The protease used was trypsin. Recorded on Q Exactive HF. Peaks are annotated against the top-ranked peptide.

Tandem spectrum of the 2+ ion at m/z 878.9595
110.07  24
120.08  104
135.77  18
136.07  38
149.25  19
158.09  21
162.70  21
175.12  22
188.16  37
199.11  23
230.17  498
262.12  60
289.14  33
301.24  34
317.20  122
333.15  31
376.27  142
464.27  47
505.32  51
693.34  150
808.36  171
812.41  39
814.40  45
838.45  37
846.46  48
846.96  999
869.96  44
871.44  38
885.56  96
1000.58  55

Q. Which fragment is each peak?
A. imm. F = 120.08, whole tag = 230.17, b1 = 317.20, y1 = 376.27, b2 = 464.27, y2 = 505.32, b4 = 693.34, b5 = 808.36, precursor-CH4SO++ = 846.96, precursor-H2O++ = 869.96, y6-CH4SO = 885.56, y7-CH4SO = 1000.58

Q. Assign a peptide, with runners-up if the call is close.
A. {"(+229.16)-SFNDDAM(+15.99)LIEK(+229.16)": "confident"}

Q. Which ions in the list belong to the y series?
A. y1 and y2.

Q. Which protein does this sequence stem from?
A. Methylcrotonoyl-CoA carboxylase subunit alpha, mitochondrial (Mccc1, Q99MR8, Mus musculus), residues 234 to 244; it is shared, with other genes numbering 1.

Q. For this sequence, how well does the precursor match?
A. Using the theoretical m/z of 878.9632, one obtains an error of -4.2 ppm.

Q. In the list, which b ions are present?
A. b1, b2, b4 and b5.